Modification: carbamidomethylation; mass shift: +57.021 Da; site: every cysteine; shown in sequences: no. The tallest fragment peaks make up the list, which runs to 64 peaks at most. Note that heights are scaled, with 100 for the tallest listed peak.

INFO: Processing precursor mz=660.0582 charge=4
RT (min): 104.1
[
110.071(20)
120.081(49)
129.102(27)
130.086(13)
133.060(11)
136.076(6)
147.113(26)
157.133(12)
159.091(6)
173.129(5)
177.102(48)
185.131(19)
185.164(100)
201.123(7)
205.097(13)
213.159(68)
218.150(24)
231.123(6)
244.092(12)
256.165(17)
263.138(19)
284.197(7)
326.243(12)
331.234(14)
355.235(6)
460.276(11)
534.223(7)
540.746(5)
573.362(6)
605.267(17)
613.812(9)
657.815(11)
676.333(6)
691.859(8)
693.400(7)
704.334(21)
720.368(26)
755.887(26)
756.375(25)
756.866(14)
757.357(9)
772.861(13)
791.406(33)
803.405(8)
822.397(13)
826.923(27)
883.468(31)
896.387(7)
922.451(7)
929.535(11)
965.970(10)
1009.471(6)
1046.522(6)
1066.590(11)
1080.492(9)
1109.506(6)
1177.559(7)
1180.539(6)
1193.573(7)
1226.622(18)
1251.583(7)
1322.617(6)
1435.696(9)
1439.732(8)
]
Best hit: GFDQQMSSLVTEHMESHGTQFLK
Match confidence: 0.90
Modified residues: none | Theoretical neutral mass: 2636.1999 Da | Precursor mass error: +1.4 ppm | Intensity explained: 26% | Protein: Thioredoxin reductase 2, mitochondrial (Txnrd2, Q9JLT4) | Position in protein: 255-277 | Species: Mus musculus | Observed mass: 2636.204 Da
Assignments:
147.113	y1 +K
1046.522	y9
1177.559	y10 +M
657.815	y11^2 +H
772.861	y13^2 +TE
822.397	y14^2 +V
922.451	y16^2 +SL
965.970	y17^2 +S
205.097	b2 +GF
129.102	y1-18
130.086	y1-17
177.102	a2
110.071	immonium H
120.081	immonium F
Another precursor seems to contribute: IVLAAAGGVCHNELLELAK [z=3] - b2 213.159, y2 218.150, b3 326.243, y3 331.234, y4 460.276, y5 573.362, y9 1066.590, y10 1226.622, y13 1439.732

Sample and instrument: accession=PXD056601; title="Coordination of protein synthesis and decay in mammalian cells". The sample was sourced from Mus musculus. enzyme=trypsin. Acquired on Orbitrap Exploris 480 with HCD.